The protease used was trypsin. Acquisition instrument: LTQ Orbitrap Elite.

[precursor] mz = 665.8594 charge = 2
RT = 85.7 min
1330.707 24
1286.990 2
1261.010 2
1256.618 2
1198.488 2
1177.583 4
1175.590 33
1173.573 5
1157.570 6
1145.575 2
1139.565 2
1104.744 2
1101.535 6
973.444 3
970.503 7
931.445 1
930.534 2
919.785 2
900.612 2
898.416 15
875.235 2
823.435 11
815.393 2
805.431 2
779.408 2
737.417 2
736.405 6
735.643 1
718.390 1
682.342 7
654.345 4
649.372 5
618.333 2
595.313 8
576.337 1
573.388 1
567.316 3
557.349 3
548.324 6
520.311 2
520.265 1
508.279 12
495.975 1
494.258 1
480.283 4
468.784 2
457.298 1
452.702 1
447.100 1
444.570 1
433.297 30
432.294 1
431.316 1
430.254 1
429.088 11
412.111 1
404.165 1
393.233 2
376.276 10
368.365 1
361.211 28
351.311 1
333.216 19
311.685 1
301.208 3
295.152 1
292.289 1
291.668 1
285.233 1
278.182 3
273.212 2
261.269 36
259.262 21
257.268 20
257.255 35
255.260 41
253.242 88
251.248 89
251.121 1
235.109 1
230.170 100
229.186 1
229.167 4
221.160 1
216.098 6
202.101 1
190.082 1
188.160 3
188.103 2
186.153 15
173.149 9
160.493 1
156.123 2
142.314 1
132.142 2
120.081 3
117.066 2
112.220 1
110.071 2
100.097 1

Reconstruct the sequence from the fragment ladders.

The precursor m/z of 665.8594 at charge 2+ translates to a neutral mass of 1329.704 Da.

Stepping through the y ions from the C-terminus, beginning from water plus a proton (19.018):
y1 376.276: +357.258 = K(+229.16)
y2 433.297: +57.021 = G
y3 548.324: +115.027 = maybe D
y4 649.372: +101.048 = T
y5 736.405: +87.033 = S
y6 823.435: +87.030 = S
y7 970.503: +147.068 = F
From: last y ion; to: whole peptide (MH+); difference: 360.21 = M with the terminal +229.16

Start at 1.007 (a proton) and follow the b series from the N-terminus:
b1 361.211: +360.204 = M with the terminal +229.16
b2 508.279: +147.068 = F
b3 595.313: +87.034 = S
b4 682.342: +87.029 = S
b6 898.416: +216.074 = a gap that could be D + T, or E + S
From the last b ion up to MH+ less water: 414.28 = a gap that could be G + K(+229.16)

Partial sequence: [+229.1629]-MFSST{115.027}GK[+229.1629].

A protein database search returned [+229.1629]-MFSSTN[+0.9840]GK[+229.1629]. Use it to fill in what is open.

- N[+0.9840]: calculated 115.027, observed 115.027
The peptide's calculated mass is 1329.700 Da.

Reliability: 0.99
Explained peaks:
  376.276 y1+
  433.297 y2+
  548.324 y3+
  649.372 y4+
  736.405 y5+
  823.435 y6+
  970.503 y7+
  361.211 b1+
  508.279 b2+
  595.313 b3+
  682.342 b4+
  898.416 b6+
  718.390 y5-H2O+
  805.431 y6-H2O+
  333.216 a1+
  480.283 a2+
  567.316 a3+
  654.345 a4+
  1330.707 prec+
  120.081 Imm-F
  230.170 tag ion